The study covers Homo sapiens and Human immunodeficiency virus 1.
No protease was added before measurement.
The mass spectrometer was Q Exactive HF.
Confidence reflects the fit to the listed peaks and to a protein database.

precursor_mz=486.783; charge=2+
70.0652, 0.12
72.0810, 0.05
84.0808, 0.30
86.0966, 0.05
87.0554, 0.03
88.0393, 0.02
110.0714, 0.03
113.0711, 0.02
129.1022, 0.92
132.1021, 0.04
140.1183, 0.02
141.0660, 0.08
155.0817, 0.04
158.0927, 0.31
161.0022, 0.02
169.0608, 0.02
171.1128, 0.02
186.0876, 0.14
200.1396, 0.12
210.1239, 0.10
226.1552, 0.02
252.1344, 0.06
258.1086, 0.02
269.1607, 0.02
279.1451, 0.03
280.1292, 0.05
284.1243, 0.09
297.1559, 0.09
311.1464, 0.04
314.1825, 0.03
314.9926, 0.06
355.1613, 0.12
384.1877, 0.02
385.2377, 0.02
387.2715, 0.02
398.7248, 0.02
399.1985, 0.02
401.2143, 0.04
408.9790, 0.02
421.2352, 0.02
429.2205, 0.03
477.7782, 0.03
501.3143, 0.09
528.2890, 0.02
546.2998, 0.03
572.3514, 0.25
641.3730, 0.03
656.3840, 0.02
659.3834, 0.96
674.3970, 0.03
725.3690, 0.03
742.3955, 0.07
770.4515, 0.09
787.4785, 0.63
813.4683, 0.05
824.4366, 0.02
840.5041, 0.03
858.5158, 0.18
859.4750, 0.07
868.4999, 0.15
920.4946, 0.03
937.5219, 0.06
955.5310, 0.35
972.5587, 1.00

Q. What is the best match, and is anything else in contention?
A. NAKSANRVL
How sure: almost certain, 99%
Other contenders: none close

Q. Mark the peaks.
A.
* 72.08 = Imm-V
* 84.08 = Imm-K-17
* 86.10 = Imm-L/I
* 87.06 = a1
* 132.10 = y1
* 158.09 = a2
* 169.06 = b2-17
* 186.09 = b2
* 200.14 = int AK
* 297.16 = b3-17
* 314.18 = b3
* 384.19 = b4-17
* 385.24 = y7-18(2+)
* 387.27 = y3
* 401.21 = b4
* 421.24 = b8(2+)
* 429.22 = int SANR
* 477.78 = prec-18(2+)
* 501.31 = y4
* 572.35 = y5
* 641.37 = y6-18
* 659.38 = y6
* 725.37 = b7-17
* 742.40 = b7
* 770.45 = y7-17
* 787.48 = y7
* 824.44 = b8-17
* 840.50 = y8-18
* 858.52 = y8
* 972.56 = prec

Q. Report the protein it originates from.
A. Peroxisome biogenesis factor 2 (PEX2, P28328, Homo sapiens), residues 7 to 15.